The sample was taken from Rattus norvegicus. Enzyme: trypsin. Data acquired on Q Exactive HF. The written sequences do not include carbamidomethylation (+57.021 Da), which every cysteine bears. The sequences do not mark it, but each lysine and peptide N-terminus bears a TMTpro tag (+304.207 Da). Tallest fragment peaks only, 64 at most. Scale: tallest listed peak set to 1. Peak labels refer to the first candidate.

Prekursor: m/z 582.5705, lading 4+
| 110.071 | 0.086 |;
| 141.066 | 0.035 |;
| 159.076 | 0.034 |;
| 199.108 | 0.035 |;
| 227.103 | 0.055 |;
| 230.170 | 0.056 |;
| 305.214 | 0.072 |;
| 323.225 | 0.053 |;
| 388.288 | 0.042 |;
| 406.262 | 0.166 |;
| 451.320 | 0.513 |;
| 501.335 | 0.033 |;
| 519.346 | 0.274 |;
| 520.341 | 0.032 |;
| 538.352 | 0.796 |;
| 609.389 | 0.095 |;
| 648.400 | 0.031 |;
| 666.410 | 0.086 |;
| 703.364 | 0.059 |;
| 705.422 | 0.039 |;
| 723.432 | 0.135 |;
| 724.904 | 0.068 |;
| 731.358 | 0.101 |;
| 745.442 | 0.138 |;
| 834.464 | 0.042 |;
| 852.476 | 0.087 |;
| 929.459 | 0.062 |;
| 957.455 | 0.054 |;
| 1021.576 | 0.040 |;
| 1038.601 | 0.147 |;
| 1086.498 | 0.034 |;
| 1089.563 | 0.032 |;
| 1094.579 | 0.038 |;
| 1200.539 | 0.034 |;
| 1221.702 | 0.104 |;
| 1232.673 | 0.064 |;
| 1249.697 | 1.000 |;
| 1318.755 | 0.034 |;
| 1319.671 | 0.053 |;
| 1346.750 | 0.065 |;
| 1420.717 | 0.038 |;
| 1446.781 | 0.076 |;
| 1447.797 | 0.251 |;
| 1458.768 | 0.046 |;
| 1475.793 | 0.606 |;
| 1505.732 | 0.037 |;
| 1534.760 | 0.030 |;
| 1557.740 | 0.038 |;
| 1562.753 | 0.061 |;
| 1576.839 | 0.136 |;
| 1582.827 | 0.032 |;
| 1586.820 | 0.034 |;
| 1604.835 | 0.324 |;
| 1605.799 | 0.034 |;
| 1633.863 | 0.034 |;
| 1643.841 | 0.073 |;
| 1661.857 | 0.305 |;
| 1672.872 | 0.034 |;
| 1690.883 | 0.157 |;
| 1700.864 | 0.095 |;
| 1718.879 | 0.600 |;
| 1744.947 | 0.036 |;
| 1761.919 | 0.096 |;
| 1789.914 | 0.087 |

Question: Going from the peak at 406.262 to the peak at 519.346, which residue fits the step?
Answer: Observed 113.084, residue mass 113.084, matched to leucine or isoleucine (L/I).

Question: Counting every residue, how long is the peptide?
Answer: Its length is 16 residues.

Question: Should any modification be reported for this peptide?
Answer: Nope.

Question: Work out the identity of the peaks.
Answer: 451.32 (y1) | 538.35 (y2) | 609.39 (y3) | 666.41 (y4) | 723.43 (y5) | 852.48 (y6) | 1582.83 (y12) | 406.26 (b1) | 519.35 (b2) | 745.44 (b4) | 1038.60 (b6) | 1249.70 (b8) | 1346.75 (b9) | 1475.79 (b10) | 1604.84 (b11) | 1661.86 (b12) | 1718.88 (b13) | 1789.91 (b14) | 520.34 (y2-H2O) | 648.40 (y4-H2O) | 705.42 (y5-H2O) | 834.46 (y6-H2O) | 501.34 (b2-H2O) | 1021.58 (b6-NH3) | 1232.67 (b8-NH3) | 1458.77 (b10-NH3) | 1586.82 (b11-H2O) | 1643.84 (b12-H2O) | 1700.86 (b13-H2O) | 1221.70 (a8) | 1318.76 (a9) | 1447.80 (a10) | 1576.84 (a11) | 1633.86 (a12) | 1690.88 (a13) | 1761.92 (a14) | 141.07 (int AS-H2O) | 159.08 (int AS) | 199.11 (int PE-CO) | 227.10 (int PE) | 731.36 (int PEHRPN) | 110.07 (imm. H) | 305.21 (whole tag)

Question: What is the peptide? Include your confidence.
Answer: TLPEHRPNPEEGGASK, secure